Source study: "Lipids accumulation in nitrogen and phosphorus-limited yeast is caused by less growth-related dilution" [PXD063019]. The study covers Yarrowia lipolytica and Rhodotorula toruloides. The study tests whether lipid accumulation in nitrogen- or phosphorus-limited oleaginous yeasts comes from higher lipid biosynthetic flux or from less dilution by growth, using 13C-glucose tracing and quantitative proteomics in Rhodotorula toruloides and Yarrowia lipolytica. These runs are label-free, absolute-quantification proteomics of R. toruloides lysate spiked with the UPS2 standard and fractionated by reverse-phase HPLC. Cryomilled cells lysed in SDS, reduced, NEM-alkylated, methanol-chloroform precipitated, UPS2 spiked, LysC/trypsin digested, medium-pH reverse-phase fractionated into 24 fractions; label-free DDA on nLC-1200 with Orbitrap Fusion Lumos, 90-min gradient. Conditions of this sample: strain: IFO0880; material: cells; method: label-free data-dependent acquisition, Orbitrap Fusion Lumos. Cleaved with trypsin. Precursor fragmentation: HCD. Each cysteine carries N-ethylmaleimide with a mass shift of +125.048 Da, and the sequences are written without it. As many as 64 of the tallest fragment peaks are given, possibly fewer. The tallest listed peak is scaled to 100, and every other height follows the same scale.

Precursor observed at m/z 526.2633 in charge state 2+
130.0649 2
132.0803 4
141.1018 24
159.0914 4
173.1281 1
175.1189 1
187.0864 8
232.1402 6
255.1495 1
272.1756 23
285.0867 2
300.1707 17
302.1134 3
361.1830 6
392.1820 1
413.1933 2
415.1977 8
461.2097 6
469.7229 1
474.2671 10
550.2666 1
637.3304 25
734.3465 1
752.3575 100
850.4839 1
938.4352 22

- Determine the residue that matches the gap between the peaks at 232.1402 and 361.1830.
  gap=129.0428; residue=glutamate (E); residue mass=129.0426

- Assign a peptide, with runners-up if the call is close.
  LWDYLEGR, 0.99

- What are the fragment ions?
  y6+ (752.36) | y5+ (637.33) | a2+ (272.18) | y7+ (938.44) | b2+ (300.17) | y4+ (474.27) | b3+ (415.20) | y3+ (361.18) | y2+ (232.14) | y7-NH3++ (461.21) | imm W (159.09) | internal WD (302.11) | internal DYL (392.18) | y6-H2O+ (734.35) | y7++ (469.72) | y1+ (175.12)

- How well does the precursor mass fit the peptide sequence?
  The computed m/z is 526.2640; the error is therefore -1.3 ppm.

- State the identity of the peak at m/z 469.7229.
  m/z 469.7229 is labelled y7++, which refers to the last 7 residues (WDYLEGR), charge 2+.

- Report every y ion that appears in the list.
  y1, y2, y3, y4, y5, y6 and y7.